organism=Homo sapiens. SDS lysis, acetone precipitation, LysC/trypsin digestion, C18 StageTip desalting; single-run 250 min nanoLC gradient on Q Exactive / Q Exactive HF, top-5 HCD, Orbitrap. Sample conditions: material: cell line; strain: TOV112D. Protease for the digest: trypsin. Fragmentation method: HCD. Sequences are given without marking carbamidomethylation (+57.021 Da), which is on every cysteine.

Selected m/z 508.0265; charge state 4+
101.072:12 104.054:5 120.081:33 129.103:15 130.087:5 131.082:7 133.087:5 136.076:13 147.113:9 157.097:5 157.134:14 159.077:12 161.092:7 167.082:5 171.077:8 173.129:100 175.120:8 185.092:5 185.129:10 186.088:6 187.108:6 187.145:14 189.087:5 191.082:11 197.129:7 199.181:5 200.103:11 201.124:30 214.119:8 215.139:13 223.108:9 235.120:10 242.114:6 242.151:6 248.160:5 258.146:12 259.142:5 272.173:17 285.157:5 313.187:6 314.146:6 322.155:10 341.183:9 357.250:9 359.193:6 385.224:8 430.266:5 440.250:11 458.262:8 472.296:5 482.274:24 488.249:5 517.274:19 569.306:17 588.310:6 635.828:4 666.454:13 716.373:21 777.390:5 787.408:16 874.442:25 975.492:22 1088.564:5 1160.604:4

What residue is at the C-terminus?
Lysine, i.e. K.

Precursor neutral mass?
Taking the proton mass 1.00728 off the m/z and then multiplying by 4 gives 2028.077 Da.

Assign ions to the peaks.
imm. Q at 101.072, imm. F at 120.081, y(1)-H2O at 129.103, y(1)-NH3 at 130.087, int(TG-CO) at 131.082, y(1) at 147.113, int(GV) at 157.097, int(AL-CO) at 157.134, int(TG) at 159.077, int(TS-CO) at 161.092, int(SP-H2O) at 167.082, int(TS-H2O) at 171.077, a(2) at 173.129, int(SP) at 185.092, int(AL) at 185.129, int(NA) at 186.088, int(LT-CO) at 187.145, int(TS) at 189.087, int(LT-H2O) at 197.129, int(AQ) at 200.103, b(2) at 201.124, int(VN) at 214.119, int(LT) at 215.139, int(PH) at 235.120, y(2) at 248.160, int(TGV) at 258.146, y(5) 2+ at 285.157, int(VVN) at 313.187, int(NAQ) at 314.146, b(4)-H2O at 341.183, b(4) at 359.193, y(3) at 385.224, a(5) at 430.266, b(5)-H2O at 440.250, b(5) at 458.262, y(4) at 482.274, y(9) 2+ at 488.249, y(5) at 569.306, y(12)-NH3 2+ at 635.828, y(6) at 716.373, y(7) at 787.408, y(8) at 874.442, y(9) at 975.492, y(10) at 1088.564

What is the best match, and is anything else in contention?
* SLTGVVNAQALTSAFSPHTK (near certain)

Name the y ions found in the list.
y1, y2, y3, y4, y5, y6, y7, y8, y9 and y10.